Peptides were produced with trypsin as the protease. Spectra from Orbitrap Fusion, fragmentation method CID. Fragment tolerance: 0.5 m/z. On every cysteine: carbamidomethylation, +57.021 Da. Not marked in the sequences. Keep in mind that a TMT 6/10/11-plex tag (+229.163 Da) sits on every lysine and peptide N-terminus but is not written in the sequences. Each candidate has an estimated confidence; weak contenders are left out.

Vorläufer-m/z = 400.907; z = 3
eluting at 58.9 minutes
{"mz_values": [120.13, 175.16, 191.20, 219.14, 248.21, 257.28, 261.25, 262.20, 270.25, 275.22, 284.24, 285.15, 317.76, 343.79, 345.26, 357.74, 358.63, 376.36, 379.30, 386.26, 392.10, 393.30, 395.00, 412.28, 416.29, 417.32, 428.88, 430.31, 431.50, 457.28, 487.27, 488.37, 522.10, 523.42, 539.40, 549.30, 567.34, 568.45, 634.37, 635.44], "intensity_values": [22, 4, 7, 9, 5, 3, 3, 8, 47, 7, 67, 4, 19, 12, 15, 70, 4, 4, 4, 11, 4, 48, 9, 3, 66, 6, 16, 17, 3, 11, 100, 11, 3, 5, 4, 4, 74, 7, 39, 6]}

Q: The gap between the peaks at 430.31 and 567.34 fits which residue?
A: Gap: 137.03 | Match: histidine (H) | Residue mass: 137.06

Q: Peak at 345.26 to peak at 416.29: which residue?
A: The residue mass of alanine (A) is 71.04, which matches the gap of 71.03.

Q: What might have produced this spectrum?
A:
#1 VTHFAAGIR	almost certain, 99%

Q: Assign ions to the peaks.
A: 120.13 Imm-F, 175.16 y1, 270.25 y2-H2O, 284.24 b3++, 317.76 y6++, 345.26 y3, 357.74 b4++, 386.26 y7++, 393.30 b5++, 395.00 parent-H2O+++, 412.28 b2-H2O, 416.29 y4, 417.32 y4 isotope, 428.88 b6++, 430.31 b2, 431.50 b2 isotope, 457.28 b7++, 487.27 y5, 488.37 y5 isotope, 539.40 a3, 549.30 b3-H2O, 567.34 b3, 568.45 b3 isotope, 634.37 y6, 635.44 y6 isotope

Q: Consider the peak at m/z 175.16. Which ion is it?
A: The ion y1 accounts for m/z 175.16: the last residue (R), charge 1+.

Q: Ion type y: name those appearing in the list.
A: y1, y3, y4, y5, y6 and y7.